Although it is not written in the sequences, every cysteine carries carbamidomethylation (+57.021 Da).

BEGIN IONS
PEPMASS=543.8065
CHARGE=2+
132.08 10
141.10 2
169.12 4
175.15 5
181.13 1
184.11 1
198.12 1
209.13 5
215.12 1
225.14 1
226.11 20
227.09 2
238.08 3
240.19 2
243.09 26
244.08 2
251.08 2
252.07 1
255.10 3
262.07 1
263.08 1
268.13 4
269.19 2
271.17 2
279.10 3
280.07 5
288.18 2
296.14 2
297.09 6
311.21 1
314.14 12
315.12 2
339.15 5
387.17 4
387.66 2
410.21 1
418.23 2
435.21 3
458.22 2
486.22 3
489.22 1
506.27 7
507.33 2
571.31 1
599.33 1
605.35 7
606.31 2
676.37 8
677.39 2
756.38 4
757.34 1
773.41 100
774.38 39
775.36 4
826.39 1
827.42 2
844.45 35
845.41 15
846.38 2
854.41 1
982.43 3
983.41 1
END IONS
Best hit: NQAPAVAFLR
Certainty: confident, 99%
Precursor error: +0.2 ppm
Intensity explained: 76%
Bond coverage: 7 of 9
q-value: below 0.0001
Protein: ThiJ/PfpI (Tery_5019, Q10UZ3)
Protein's organism: Trichodesmium erythraeum
Observed mass: 1085.598 Da
Residues whose order the peaks leave open: N1-Q2, F8-L9
Interpreted peaks:
- 175.15: y(1)+
- 226.11: b(2)-NH3+
- 243.09: b(2)+
- 297.09: b(3)-NH3+
- 314.14: b(3)+
- 387.17: y(7)++
- 435.21: y(3)+
- 506.27: y(4)+
- 507.33: y(4)+ isotope
- 605.35: y(5)+
- 606.31: y(5)+ isotope
- 676.37: y(6)+
- 677.39: y(6)+ isotope
- 756.38: y(7)-NH3+
- 757.34: y(7)-NH3+ isotope
- 773.41: y(7)+
- 774.38: y(7)+ isotope
- 844.45: y(8)+
- 845.41: y(8)+ isotope

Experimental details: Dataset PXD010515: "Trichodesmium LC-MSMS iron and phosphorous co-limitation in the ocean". The specimen is from Trichodesmium erythraeum IMS101. The proteins were cleaved with trypsin. Measurements were performed with Orbitrap Fusion as the instrument. The fragment scans are low resolution (about ±0.5 m/z).